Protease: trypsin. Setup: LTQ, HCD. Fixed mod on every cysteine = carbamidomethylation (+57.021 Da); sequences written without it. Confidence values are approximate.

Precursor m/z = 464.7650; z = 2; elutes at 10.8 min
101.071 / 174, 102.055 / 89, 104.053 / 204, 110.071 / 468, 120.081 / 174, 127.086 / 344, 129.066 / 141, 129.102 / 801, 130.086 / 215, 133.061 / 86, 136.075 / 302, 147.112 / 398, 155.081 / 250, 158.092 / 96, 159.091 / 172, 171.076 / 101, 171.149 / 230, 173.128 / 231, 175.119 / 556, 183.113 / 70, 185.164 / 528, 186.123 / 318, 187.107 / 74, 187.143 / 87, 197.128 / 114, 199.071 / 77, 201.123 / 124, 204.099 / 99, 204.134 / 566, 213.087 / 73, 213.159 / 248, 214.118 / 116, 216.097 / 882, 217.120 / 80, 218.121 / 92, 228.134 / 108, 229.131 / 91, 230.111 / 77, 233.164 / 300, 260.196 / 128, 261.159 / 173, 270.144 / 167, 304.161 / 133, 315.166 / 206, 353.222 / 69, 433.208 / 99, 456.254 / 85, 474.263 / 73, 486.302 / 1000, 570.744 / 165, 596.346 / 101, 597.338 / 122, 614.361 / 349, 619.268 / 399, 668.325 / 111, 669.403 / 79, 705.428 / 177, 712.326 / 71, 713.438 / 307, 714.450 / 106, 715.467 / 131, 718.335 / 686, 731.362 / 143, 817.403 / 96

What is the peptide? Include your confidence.
TNVQPTIR
ID confidence: 0.95

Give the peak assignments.
  486.302 y4
  216.097 b2
  175.119 y1
  614.361 y5
  315.166 b3
  101.071 immonium Q
  597.338 y5-NH3
  596.346 y5-H2O
  158.092 y1-NH3
  456.254 precursor-NH3++
  199.071 b2-NH3

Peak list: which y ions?
y1, y4 and y5.

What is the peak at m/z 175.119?
m/z 175.119 is assigned as y1, that is, the last residue (R), charge 1+.

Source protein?
Polypyrimidine tract-binding protein homolog 3 (At1g43190, Q6ICX4), residues 62 to 69 (not unique: other genes encoding it, 4).

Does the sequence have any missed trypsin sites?
No missed sites.